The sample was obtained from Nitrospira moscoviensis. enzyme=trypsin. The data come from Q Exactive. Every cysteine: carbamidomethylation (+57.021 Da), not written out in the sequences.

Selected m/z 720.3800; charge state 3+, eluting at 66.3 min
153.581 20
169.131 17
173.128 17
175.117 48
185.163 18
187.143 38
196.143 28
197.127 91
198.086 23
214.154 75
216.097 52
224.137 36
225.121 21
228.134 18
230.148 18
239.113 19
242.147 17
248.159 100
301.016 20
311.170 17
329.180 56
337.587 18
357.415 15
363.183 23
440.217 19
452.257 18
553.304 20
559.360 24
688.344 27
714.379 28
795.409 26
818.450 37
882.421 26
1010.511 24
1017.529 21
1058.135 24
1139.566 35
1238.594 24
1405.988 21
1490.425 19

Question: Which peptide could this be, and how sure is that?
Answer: QLSQILTHVEKLDQYDTK 99%

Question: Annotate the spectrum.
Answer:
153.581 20 n/a
169.131 17 n/a
173.128 17 n/a
175.117 48 n/a
185.163 18 n/a
187.143 38 n/a
196.143 28 n/a
197.127 91 n/a
198.086 23 int SQ-H2O
214.154 75 a2
216.097 52 int SQ
224.137 36 b2-H2O
225.121 21 b2-NH3
228.134 18 n/a
230.148 18 y2-H2O
239.113 19 int TH
242.147 17 b2
248.159 100 y2
301.016 20 n/a
311.170 17 b3-H2O
329.180 56 b3
337.587 18 n/a
357.415 15 n/a
363.183 23 y3
440.217 19 b4-NH3
452.257 18 b8-H2O++
553.304 20 n/a
559.360 24 n/a
688.344 27 y11++
714.379 28 prec-H2O+++
795.409 26 y13++
818.450 37 n/a
882.421 26 y7
1010.511 24 y8
1017.529 21 n/a
1058.135 24 n/a
1139.566 35 n/a
1238.594 24 n/a
1405.988 21 n/a
1490.425 19 n/a

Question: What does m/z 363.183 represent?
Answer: The annotation at m/z 363.183 is y3, which stands for the last 3 residues (DTK), charge 1+.

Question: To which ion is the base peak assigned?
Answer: m/z 248.159 = y2; the last 2 residues (TK), charge 1+.

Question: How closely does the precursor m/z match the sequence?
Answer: The calculated m/z comes out at 720.3829, for an error of -4.1 ppm.

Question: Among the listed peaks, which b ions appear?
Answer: b2 and b3.